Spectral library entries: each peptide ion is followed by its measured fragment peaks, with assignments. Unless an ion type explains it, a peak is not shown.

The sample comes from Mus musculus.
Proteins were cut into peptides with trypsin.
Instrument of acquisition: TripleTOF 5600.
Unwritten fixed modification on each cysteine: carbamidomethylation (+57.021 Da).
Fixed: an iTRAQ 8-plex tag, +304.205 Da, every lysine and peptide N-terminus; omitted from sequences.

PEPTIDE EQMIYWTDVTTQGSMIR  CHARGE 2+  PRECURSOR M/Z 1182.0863
175.117 ... 19 (y1)
305.209 ... 14 (tag ion)
406.265 ... 6 (a1)
434.254 ... 77 (b1)
534.315 ... 17 (a2)
562.311 ... 52 (b2)
563.297 ... 14 (y5)
665.370 ... 12 (a3)
691.365 ... 12 (y6)
693.348 ... 100 (b3)
792.388 ... 9 (y7)
806.433 ... 65 (b4)
875.454 ... 8 (y8-H2O)
941.502 ... 17 (a5)
969.492 ... 39 (b5)
992.530 ... 83 (y9)
1107.535 ... 32 (y10)
1155.579 ... 19 (b6)
1208.590 ... 42 (y11)
1256.624 ... 20 (b7)
1371.677 ... 17 (b8)
1394.683 ... 39 (y12)
1470.704 ... 15 (b9)
Confidence in the match: secure